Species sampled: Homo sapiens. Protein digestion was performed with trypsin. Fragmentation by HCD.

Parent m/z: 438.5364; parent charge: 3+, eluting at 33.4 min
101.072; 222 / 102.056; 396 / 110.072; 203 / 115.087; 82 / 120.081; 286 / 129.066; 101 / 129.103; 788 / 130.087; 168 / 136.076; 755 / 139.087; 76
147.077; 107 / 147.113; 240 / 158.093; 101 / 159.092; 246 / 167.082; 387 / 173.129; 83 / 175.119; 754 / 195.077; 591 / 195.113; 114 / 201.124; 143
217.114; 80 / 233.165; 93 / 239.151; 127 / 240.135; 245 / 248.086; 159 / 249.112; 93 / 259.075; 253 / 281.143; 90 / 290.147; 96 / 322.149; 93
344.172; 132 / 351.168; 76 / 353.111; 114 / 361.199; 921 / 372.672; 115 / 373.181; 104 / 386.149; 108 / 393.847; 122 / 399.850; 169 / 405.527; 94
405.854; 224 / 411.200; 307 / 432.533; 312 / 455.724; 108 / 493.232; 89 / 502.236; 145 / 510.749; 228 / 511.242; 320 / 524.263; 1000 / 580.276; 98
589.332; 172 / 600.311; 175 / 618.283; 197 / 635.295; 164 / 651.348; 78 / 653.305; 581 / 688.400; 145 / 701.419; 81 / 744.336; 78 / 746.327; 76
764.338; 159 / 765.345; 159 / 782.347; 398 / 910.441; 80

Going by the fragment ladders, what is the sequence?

The 3+ precursor ion, m/z 438.5364, has neutral mass 1312.587 Da.

y-ion ladder, read starting at the C-terminus, from H2O plus a proton (19.018):
y1 175.119: +156.101 = R
y2 361.199: +186.080 = W
y3 524.263: +163.064 = Y
y4 653.305: +129.042 = E
y5 782.347: +129.042 = E
y6 910.441: +128.094 = K
From the last y ion to the intact peptide (MH+): 403.15 = a gap (residues unknown)

These steps get as far as <403.15>KEEYWR, leaving the gaps open.

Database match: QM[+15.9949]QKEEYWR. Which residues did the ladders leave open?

QM[+15.9949]Q weighs 403.153, for the gap of 403.15.
Whole peptide: calculated 1312.587 Da, measured 1312.587.

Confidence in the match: confident
Interpreted peaks: a_1 = 101.072, immonium E = 102.056, immonium Y = 136.076, y_1-NH3 = 158.093, immonium W = 159.092, y_1 = 175.119, b_2-NH3 = 259.075, b_5-H2O++ = 322.149, y_2-NH3 = 344.172, y_2 = 361.199, b_3-H2O = 386.149, parent-H2O+++ = 432.533, y_6++ = 455.724, y_7-H2O++ = 510.749, y_7-NH3++ = 511.242, y_3 = 524.263, y_4-H2O = 635.295, y_4 = 653.305, y_5-H2O = 764.338, y_5 = 782.347, y_6 = 910.441